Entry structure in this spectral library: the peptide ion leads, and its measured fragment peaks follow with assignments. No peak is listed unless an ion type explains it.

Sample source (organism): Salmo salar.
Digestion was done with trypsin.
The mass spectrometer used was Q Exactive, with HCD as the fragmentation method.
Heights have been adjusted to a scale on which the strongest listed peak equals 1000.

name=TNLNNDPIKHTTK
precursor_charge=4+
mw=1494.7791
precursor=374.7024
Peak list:
110.072 -- 275 [imm H]
129.102 -- 1000 [y1-H2O+]
130.086 -- 417 [y1-NH3+]
147.113 -- 646 [y1+]
216.098 -- 560 [b2+]
248.161 -- 172 [y2+]
275.505 -- 184 [y7+++]
349.207 -- 172 [y3+]
403.747 -- 194 [y7-H2O++]
412.753 -- 492 [y7++]
468.256 -- 183 [y4-H2O+]
486.267 -- 227 [y4+]
614.364 -- 253 [y5+]
Assignment confidence: 99%

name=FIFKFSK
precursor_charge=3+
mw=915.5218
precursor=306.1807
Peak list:
120.081 -- 1000 [imm F]
129.102 -- 310 [y1-H2O+]
130.086 -- 41 [y1-NH3+]
147.113 -- 66 [y1+]
216.135 -- 28 [y2-H2O+]
233.165 -- 145 [a2+]
234.145 -- 97 [y2+]
235.108 -- 11 [int FS]
261.160 -- 13 [b2+]
276.171 -- 48 [int FK]
328.692 -- 34 [y5++]
363.202 -- 24 [y3-H2O+]
381.213 -- 120 [y3+]
423.238 -- 23 [int FKF]
491.297 -- 20 [y4-H2O+]
509.309 -- 64 [y4+]
656.377 -- 64 [y5+]
Assignment confidence: 99%

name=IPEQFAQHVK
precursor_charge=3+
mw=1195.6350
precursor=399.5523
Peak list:
101.071 -- 244 [imm Q]
110.072 -- 811 [imm H]
120.081 -- 929 [imm F]
129.103 -- 251 [y1-H2O+]
130.086 -- 283 [y1-NH3+]
147.113 -- 350 [y1+]
199.108 -- 1000 [int PE-CO]
209.139 -- 144 [int HV-CO]
211.143 -- 140 [b2+]
227.102 -- 914 [int PE]
237.135 -- 376 [int HV]
246.181 -- 426 [y2+]
337.160 -- 211 [int AQH]
355.160 -- 623 [int PEQ]
361.857 -- 334 [y9+++]
383.241 -- 523 [y3+]
420.723 -- 236 [y7-NH3++]
484.751 -- 155 [y8-H2O++]
494.271 -- 332 [y4-NH3+]
502.228 -- 238 [int PEQF]
582.334 -- 325 [y5+]
729.402 -- 353 [y6+]
840.438 -- 283 [y7-NH3+]
857.462 -- 174 [y7+]
Assignment confidence: 99%

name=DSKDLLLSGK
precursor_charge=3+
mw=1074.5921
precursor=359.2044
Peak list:
129.102 -- 663 [y1-H2O+]
130.086 -- 270 [y1-NH3+]
147.113 -- 390 [y1+]
173.128 -- 443 [int LS-CO]
175.071 -- 54 [a2+]
186.123 -- 177 [y2-H2O+]
187.108 -- 60 [y2-NH3+]
201.123 -- 129 [int LS]
202.628 -- 47 [y4++]
203.066 -- 42 [b2+]
204.134 -- 596 [y2+]
216.134 -- 52 [int SK]
229.118 -- 58 [int DL]
273.155 -- 44 [y3-H2O+]
291.166 -- 1000 [y3+]
313.151 -- 102 [b3-H2O+]
331.160 -- 91 [b3+]
357.212 -- 97 [int KDL]
386.240 -- 98 [y4-H2O+]
404.250 -- 505 [y4+]
428.176 -- 148 [b4-H2O+]
444.243 -- 48 [int SKDL]
446.187 -- 303 [b4+]
531.276 -- 68 [a5+]
541.261 -- 124 [b5-H2O+]
559.271 -- 398 [b5+]
672.356 -- 74 [b6+]
Assignment confidence: 99%

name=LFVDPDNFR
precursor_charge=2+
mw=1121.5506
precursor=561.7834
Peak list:
120.081 -- 732 [imm F]
175.119 -- 65 [y1+]
187.107 -- 23 [int VD-CO]
213.086 -- 30 [int DP]
215.103 -- 28 [int VD]
219.149 -- 83 [int FV-CO]
233.165 -- 736 [a2+]
247.143 -- 37 [int FV]
261.159 -- 410 [b2+]
324.659 -- 124 [y5++]
362.170 -- 22 [int FVD]
436.229 -- 211 [y3+]
534.228 -- 17 [y4-NH3+]
551.254 -- 38 [y4+]
631.285 -- 50 [y5-NH3+]
648.309 -- 1000 [y5+]
746.304 -- 16 [y6-NH3+]
763.338 -- 152 [y6+]
862.403 -- 172 [y7+]
Assignment confidence: 99%